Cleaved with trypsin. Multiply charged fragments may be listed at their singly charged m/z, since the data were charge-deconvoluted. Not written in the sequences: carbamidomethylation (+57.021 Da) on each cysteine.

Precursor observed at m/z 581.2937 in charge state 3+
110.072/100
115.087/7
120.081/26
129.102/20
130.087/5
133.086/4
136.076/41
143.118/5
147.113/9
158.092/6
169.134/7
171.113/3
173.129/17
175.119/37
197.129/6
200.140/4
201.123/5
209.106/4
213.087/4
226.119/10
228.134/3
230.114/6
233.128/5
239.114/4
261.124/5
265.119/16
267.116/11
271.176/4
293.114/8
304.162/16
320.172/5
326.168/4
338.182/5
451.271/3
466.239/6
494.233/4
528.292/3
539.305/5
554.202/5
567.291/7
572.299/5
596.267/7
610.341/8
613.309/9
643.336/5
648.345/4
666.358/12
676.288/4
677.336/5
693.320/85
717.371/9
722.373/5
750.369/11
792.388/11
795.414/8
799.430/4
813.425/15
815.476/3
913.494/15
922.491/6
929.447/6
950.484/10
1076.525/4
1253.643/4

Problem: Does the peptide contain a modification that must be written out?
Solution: Nope.

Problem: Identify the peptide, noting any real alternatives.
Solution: SLHTQVFHVPYEER 98%

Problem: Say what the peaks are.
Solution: immonium H = 110.072 | immonium F = 120.081 | immonium Y = 136.076 | y1-NH3 = 158.092 | int. VP-CO = 169.134 | a2 = 173.129 | y1 = 175.119 | int. VP = 197.129 | int. QV-CO = 200.140 | b2 = 201.123 | int. QV = 228.134 | int. TQ = 230.114 | int. PY-CO = 233.128 | int. HT = 239.114 | int. PY = 261.124 | int. YE-CO = 265.119 | int. YE = 293.114 | y2 = 304.162 | b3-H2O = 320.172 | b3 = 338.182 | int. HTQV = 466.239 | b5 = 567.291 | y4 = 596.267 | b6-H2O = 648.345 | b6 = 666.358 | y5-NH3 = 676.288 | y5 = 693.320 | y6 = 792.388 | b7-H2O = 795.414 | b7 = 813.425 | a8 = 922.491 | y7 = 929.447 | b8 = 950.484 | y8 = 1076.525

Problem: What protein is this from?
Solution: SFRICE_000483 (SFRICE_000483, A0A2H1VH60, Spodoptera frugiperda), residues 71 to 84 (other genes whose proteins hold it: 3).

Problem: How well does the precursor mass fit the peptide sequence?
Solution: The deviation from the calculated m/z of 581.2934 is +0.5 ppm.

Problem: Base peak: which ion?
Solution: At m/z 110.072 the ion is immonium H, which denotes the immonium ion of histidine.

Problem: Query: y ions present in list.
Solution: y1, y2, y4, y5, y6, y7 and y8.